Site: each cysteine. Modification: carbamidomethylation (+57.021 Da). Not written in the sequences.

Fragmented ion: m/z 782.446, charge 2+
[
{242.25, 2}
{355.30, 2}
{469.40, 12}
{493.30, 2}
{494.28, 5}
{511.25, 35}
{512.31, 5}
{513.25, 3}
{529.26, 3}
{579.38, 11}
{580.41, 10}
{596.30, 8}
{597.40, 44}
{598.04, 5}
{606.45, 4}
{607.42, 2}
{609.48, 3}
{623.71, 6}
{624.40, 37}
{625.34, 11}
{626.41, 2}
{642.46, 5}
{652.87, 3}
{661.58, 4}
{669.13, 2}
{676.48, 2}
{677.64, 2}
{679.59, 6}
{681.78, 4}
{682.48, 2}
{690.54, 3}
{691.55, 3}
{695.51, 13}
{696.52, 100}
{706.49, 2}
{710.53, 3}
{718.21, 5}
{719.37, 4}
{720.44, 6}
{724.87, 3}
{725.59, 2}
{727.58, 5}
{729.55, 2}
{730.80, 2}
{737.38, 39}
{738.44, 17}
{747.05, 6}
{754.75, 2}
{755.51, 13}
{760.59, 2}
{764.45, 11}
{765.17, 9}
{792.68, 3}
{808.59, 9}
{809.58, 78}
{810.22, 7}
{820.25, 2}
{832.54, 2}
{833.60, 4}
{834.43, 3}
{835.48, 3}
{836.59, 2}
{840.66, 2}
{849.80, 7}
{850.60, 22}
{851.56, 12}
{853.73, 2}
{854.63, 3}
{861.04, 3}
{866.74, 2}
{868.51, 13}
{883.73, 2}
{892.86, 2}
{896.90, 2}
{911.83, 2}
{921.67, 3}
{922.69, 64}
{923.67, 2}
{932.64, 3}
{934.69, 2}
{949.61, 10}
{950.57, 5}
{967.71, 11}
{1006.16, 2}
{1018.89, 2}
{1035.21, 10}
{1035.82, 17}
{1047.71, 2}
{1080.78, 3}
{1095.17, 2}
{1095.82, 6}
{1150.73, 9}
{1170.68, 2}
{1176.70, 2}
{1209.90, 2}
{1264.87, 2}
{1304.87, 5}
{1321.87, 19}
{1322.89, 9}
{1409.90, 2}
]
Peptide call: EIGNDLLIVQNLSK[+8.0142]
Reliability: firm
PTMs: a heavy SILAC label on K14 | Backbone bonds with an ion: 12 of 13 | Protein: ABC transporter ATP-binding protein (NWMN_1303, A0A0H3KCP0) | Taxon: Staphylococcus aureus | Precursor neutral mass: 1562.877 Da | Residues the ladder does not order: E1-I2
Peak identities:
y2 +SK[+8.0142]: 242.25
y3 +L: 355.30
y4 +N: 469.40
y5 +Q: 597.40
y6 +V: 696.52
y7 +I: 809.58
y8 +L: 922.69
y9 +L: 1035.82
y10 +D: 1150.73
y11 +N: 1264.87
y12 +G: 1321.87
y12^2: 661.58
b5: 529.26
b6 +L: 642.46
b7 +L: 755.51
b8 +I: 868.51
b9 +V: 967.71
b10 +Q: 1095.82
b11 +N: 1209.90
b13 +LS: 1409.90
y5-H2O: 579.38
y6-NH3: 679.59
b5-H2O: 511.25
b6-H2O: 624.40
b8-H2O: 850.60
b9-H2O: 949.61
y8 isotope: 923.67

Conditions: Sampled organism(s): Staphylococcus aureus subsp. aureus str. Newman. Proteolytic enzyme: trypsin. The fragmentation method was CID. Fragment masses are of low resolution, good to about 0.5 m/z.